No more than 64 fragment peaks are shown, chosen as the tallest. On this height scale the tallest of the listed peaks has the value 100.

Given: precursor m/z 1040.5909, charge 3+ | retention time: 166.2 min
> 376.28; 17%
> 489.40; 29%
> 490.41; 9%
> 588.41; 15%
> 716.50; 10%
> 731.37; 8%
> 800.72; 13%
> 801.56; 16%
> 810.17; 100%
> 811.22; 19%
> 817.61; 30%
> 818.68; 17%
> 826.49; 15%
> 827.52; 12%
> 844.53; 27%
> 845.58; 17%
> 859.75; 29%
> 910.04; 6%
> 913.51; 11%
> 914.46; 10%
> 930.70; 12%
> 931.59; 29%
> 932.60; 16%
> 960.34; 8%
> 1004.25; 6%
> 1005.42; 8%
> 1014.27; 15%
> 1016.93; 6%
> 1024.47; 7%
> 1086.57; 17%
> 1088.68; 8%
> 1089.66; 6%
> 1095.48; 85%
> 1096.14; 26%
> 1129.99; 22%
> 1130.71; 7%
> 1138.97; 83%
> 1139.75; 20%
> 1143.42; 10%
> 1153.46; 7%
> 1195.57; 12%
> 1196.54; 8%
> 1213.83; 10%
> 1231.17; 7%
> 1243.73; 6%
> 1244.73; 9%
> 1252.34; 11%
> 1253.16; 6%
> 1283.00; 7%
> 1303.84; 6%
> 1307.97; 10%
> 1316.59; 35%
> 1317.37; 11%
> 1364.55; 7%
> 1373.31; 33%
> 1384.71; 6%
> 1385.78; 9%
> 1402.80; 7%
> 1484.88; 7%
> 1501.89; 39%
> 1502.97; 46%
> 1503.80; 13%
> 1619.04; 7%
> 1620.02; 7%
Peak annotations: {"y13++": 810.17, "y19++ or b21++": 1095.48, "y20++": 1138.97, "b14+ 13C": 1502.97, "b14+": 1501.89, "b25++": 1316.59, "y5+": 817.61, "y14++": 859.75, "y2+": 489.40, "b8+": 931.59, "b7+": 844.53, "y5+ 13C": 818.68, "b7+ 13C": 845.58, "y1+": 376.28, "b8+ 13C": 932.60, "y3+": 588.41, "b7-H2O+ or b16-H2O++": 826.49, "y21++": 1195.57, "y6+": 930.70, "b8-H2O+": 913.51, "b22-H2O++": 1143.42, "y4+": 716.50, "b13-NH3+": 1385.78, "y2+ 13C": 490.41, "b6+": 731.37, "y8+": 1088.68, "b13+": 1402.80, "y13+": 1619.04, "b14-NH3+": 1484.88, "y13+ 13C": 1620.02, "y10+": 1303.84, "b13-H2O+": 1384.71, "y8+ 13C": 1089.66}
Putative peptide: TFQLQLLSPSSSIVPAFNTGTITQVIK(tmt)
P(correct): 0.99
Molecular formula: C140[13C]4H236N33[15N]O42 | Precursor mass error: +0.9 ppm | Intensity explained: 68% | Cleavages seen: 13 of 26 | Protein: AP-1 complex subunit gamma-1 (AP1G1, O43747) | Protein's organism: Homo sapiens | Residues whose order the peaks leave open: T1-L6, P9-I13, P15-F17, N18-T19, G20-T21

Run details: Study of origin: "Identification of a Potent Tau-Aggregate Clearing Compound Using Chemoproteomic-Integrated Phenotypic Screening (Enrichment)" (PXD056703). The sample material stems from Homo sapiens. The sample: strain: SH-SY5Y; material: cell lysate; extract: streptavidin enrichment of probe-labelled proteins. Proteins were cut into peptides with trypsin. For these measurements the instrument was Orbitrap Fusion Lumos and fragmentation was done by CID. Fragment masses are of low resolution, good to about 0.5 m/z.